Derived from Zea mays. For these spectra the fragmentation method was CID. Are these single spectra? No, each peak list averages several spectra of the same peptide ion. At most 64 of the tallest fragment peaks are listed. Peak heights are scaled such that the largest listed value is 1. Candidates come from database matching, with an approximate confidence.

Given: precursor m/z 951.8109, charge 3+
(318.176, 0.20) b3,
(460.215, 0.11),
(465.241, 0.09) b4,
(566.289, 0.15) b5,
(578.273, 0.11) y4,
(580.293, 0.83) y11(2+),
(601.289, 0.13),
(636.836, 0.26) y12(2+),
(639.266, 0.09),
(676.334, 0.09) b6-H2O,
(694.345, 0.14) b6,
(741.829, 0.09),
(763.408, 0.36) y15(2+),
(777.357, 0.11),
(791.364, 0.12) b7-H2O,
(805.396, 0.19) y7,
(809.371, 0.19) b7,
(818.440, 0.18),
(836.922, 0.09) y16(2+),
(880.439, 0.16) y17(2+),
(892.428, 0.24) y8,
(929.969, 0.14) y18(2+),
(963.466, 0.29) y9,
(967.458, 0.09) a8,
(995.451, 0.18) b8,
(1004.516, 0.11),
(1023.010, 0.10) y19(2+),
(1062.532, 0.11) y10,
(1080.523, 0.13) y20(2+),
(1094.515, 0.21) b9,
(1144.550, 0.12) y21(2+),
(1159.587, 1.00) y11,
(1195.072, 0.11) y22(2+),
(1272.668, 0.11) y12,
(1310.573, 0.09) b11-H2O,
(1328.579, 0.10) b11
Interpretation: GIFFTQDWVSM[Oxidation]PGVIPVASGGIHVWH
How sure: firm, 99%
Formula: C135H193N33O34S
Monoisotopic mass: 2852.4108 Da
Bond coverage: 16 of 25
Taxon: Zea mays